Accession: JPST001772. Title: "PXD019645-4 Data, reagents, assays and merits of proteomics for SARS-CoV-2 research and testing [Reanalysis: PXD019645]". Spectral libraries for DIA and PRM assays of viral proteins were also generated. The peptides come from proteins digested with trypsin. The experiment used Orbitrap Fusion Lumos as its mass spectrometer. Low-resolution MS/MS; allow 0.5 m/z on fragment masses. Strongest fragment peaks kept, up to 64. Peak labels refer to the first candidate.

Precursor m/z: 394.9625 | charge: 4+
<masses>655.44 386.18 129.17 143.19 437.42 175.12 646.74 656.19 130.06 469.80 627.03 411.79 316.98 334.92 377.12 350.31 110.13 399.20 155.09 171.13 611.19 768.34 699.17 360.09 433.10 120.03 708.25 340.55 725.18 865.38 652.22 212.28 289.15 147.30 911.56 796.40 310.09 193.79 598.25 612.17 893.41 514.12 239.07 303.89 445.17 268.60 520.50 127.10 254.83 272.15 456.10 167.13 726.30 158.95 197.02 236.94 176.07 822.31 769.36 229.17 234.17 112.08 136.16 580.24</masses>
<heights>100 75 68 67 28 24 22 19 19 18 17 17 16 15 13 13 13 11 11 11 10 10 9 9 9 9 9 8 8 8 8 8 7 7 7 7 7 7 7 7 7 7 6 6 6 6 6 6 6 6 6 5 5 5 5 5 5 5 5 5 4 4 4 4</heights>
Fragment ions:
175.12,y1 +R
289.15,y2 +N
386.18,y3 +P
193.79,y3 2+
699.17,y6 +NAK
350.31,y6 2+
911.56,y8 +PD
598.25,y10 2+ +QR
627.03,y11 2+ +G
655.44,y12 2+ +G
437.42,y12 3+
469.80,y13 3+ +P
171.13,b2 +AV
796.40,y7-H2O
143.19,a2
Ranking:
1. AVPGGQRPDNAKPNR - 0.99
Mods: none
Precursor error: -1.3 ppm
Matched intensity: 46%
Cleavages seen: 9 of 14
Residues the ladder does not order: A1-V2, Q6-R7, P8-D9, N10-K12